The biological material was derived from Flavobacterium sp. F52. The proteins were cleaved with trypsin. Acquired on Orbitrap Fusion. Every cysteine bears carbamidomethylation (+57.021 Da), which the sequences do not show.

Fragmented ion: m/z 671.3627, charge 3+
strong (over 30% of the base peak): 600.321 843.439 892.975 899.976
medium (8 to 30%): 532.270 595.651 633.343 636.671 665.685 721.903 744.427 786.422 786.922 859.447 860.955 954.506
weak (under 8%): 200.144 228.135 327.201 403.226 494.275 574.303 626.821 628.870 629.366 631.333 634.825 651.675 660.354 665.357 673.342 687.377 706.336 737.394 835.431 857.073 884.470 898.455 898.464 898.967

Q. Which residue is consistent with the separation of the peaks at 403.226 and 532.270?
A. Observed 129.044, residue mass 129.043, matched to glutamate (E).

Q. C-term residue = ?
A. K, lysine.

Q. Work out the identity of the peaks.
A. 403.226 [y3], 532.270 [y4], 631.333 [y5], 744.427 [y6], 859.447 [y7], 494.275 [y8^2+], 628.870 [y10^2+], 721.903 [y12^2+], 786.422 [y13^2+], 843.439 [y14^2+], 892.975 [y15^2+], 595.651 [y15^3+], 633.343 [y16^3+], 228.135 [b2], 327.201 [b3], 634.825 [b11^2+], 884.470 [y15-17^2+], 860.955 [b15-17^2+], 665.357 [prec-18^3+], 665.685 [prec-17^3+], 629.366 [y10^2+ M+1], 786.922 [y13^2+ M+1]

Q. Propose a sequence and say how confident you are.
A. NIVNEADRIKDIVEQQK (99%)